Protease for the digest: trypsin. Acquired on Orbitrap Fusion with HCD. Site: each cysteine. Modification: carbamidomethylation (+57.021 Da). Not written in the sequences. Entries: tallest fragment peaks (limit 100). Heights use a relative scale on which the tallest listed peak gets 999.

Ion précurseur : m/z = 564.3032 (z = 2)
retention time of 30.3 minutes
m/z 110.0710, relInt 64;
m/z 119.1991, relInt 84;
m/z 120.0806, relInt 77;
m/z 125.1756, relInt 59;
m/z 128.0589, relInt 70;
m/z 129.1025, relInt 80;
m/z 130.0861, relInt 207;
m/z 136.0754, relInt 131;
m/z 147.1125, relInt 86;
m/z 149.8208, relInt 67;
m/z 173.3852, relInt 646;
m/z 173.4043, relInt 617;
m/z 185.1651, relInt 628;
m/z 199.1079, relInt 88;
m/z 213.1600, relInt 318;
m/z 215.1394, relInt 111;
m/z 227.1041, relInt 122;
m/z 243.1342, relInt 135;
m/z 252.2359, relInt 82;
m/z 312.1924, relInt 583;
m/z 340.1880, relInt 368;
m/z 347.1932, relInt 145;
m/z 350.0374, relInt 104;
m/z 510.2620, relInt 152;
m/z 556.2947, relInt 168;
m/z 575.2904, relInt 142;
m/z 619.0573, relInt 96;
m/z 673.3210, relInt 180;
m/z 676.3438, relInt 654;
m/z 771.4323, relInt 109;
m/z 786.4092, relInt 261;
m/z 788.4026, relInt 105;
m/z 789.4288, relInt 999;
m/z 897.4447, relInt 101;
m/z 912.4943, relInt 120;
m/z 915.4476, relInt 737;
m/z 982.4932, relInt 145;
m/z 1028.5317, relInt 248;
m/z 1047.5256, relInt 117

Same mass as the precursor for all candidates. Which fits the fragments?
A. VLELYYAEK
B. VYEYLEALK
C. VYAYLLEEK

A, sequence VLELYYAEK.

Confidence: 0.99
Explained peaks: y1 (147.1125); y3 (347.1932); y4 (510.2620); y5 (673.3210); y6 (786.4092); y7 (915.4476); y8 (1028.5317); b2 (213.1600); y1-H2O (129.1025); y1-NH3 (130.0861); y7-H2O (897.4447); a2 (185.1651); imm(Y) (136.0754)